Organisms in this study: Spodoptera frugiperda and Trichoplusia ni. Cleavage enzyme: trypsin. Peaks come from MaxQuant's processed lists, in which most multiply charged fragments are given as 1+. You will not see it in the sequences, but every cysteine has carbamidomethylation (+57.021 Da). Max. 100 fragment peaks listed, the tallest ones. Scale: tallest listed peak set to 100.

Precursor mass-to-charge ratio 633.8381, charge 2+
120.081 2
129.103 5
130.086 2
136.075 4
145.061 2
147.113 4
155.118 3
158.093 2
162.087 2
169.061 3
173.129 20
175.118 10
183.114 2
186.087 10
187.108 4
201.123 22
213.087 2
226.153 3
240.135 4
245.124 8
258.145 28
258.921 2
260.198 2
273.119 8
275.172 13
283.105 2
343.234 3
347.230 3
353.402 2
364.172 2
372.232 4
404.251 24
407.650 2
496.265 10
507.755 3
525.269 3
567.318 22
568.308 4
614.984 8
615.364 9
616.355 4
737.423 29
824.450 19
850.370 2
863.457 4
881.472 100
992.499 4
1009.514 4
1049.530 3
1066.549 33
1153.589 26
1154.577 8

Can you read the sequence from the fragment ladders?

With a charge of 2+, the precursor at m/z 633.8381 amounts to 1265.662 Da as a neutral molecule.

y ladder as read from the C-terminus, with water plus a proton (19.018) as the base:
y1 147.113: +128.095 = K
y2 260.198: +113.085 = L/I
y3 347.230: +87.032 = S
y4 404.251: +57.021 = G
y5 567.318: +163.067 = Y
y7 737.423: +170.105 = possibly A + V, or G + L/I (order not shown)
y8 824.450: +87.027 = S
y9 881.472: +57.022 = G
y11 1066.549: +185.077 = possibly A + N, or G + Q (order not shown)
y12 1153.589: +87.040 = S
Remainder from the last y ion to MH+: 113.08 = L/I

b ions: N-terminus first, starting mass one proton (1.007):
b2 201.123: +200.116 = possibly L/I + S, or T + V (order not shown)
b3 258.145: +57.022 = G

From b 258.145, y 881.472 and the neutral mass: 128.06 = Q

Together the steps give LSGQGS[gap 170.105]YGSLK, with each open stretch written as its mass. I and L are not distinguished.

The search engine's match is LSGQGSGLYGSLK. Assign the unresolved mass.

GL accounts for the 170.105 gap (calc. 170.106).
The peptide's calculated mass is 1265.662 Da.

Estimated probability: 99%
Fragment assignments: 129.103 y1-H2O+; 130.086 y1-NH3+; 136.075 imm. Y; 145.061 int SG; 147.113 y1+; 158.093 int GQ-CO; 173.129 a2+; 183.114 b2-H2O+; 186.087 int GQ; 201.123 b2+; 240.135 b3-H2O+; 258.145 b3+; 260.198 y2+; 273.119 int SGQ; 347.230 y3+; 404.251 y4+; 496.265 y10-H2O++; 525.269 y11-NH3++; 567.318 y5+; 737.423 y7+; 824.450 y8+; 863.457 y9-H2O+; 881.472 y9+; 992.499 y10-NH3+; 1049.530 y11-NH3+; 1066.549 y11+; 1153.589 y12+